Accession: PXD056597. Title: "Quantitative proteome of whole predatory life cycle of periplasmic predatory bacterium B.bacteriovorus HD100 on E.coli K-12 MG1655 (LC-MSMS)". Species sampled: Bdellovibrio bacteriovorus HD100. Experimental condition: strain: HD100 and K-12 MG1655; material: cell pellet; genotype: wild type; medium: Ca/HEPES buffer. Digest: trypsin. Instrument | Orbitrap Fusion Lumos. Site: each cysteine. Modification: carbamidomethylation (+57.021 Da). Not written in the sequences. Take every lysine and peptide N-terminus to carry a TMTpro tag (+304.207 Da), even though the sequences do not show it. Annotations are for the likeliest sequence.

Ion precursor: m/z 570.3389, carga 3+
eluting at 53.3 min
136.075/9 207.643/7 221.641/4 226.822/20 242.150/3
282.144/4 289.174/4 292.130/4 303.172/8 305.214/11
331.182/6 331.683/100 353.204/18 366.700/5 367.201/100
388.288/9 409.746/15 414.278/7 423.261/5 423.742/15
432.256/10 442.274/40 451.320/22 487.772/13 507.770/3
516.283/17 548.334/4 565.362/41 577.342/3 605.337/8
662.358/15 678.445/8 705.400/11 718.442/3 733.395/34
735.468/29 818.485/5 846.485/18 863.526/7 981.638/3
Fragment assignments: [(136.075, "imm Y"), (221.641, "b1(2+)"), (242.150, "internal LQ"), (292.130, "internal YGA"), (303.172, "b2(2+)"), (305.214, "tag ion"), (331.683, "b3(2+)"), (367.201, "b4(2+)"), (414.278, "a1"), (423.742, "b5(2+)"), (442.274, "b1"), (451.320, "y1"), (487.772, "b6(2+)"), (507.770, "b7-17(2+)"), (516.283, "b7(2+)"), (548.334, "y2-17"), (565.362, "y2"), (577.342, "a2"), (605.337, "b2"), (662.358, "b3"), (678.445, "y3"), (705.400, "a4"), (718.442, "y4-17"), (733.395, "b4"), (735.468, "y4"), (818.485, "a5"), (846.485, "b5"), (863.526, "y5")]
Potential peptides: {"HYGALQGLNK": "99%"}
Elemental formula: C65[13C]14H127N17[15N]4O20
Intensity explained: 84%
Bonds covered: 9 of 9
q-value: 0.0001
Source protein: 2,3-bisphosphoglycerate-dependent phosphoglycerate mutase (gpmA, Q6MJP3)
Protein positions: 89-98
Protein's organism: Bdellovibrio bacteriovorus
Order taken from the database: none